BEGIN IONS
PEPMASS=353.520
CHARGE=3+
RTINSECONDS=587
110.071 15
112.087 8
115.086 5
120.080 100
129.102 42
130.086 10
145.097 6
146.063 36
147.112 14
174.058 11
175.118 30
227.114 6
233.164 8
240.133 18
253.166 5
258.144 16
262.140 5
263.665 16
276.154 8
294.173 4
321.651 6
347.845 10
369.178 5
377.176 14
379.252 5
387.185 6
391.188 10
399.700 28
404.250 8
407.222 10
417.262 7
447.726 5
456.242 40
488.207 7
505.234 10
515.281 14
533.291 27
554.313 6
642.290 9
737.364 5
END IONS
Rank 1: FIRHQSDR
Estimated confidence: confident
Lower-ranked matches: none found
Modifications: none | Chemical formula: C45H71N17O13 | Calculated mass: 1057.5417 Da | Bond coverage: 6 of 7 | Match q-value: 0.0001 | Source protein: Large ribosomal subunit protein eL32 (RPL32, P62910) | Protein positions: 20-27 | Precursor neutral mass: 1057.538 Da | Residues the ladder does not order: S6-D7
Fragment assignments: imm(F) (120.080), y7++ (456.242), y1+ (175.118), y6++ (399.700), imm(H) (110.071), y3+ (377.176), y4+ (505.234), precursor-NH3+++ (347.845), y6-NH3++ (391.188), y5+ (642.290), imm(R-NH3) (112.087), a2+ (233.164), y4-NH3+ (488.207), b3+ (417.262), y5++ (321.651), b4+ (554.313), y7-NH3++ (447.726)

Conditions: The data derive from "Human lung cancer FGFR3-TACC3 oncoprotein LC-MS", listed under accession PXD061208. The material is from Homo sapiens. RIPA lysis, anti-FLAG M2 bead immunoprecipitation, FASP trypsin digestion; nanoLC (C18, 60 min gradient) on Orbitrap Exploris 480 with FAIMS (-40/-60 V), DDA HCD, label-free. Recorded for this sample: strain: A549; material: cell lysate immunoprecipitate; genotype: FGFR3 overexpression; extract: anti-FLAG immunoprecipitation. Proteins were subjected to digestion with trypsin. Setup: Orbitrap Exploris 480, HCD.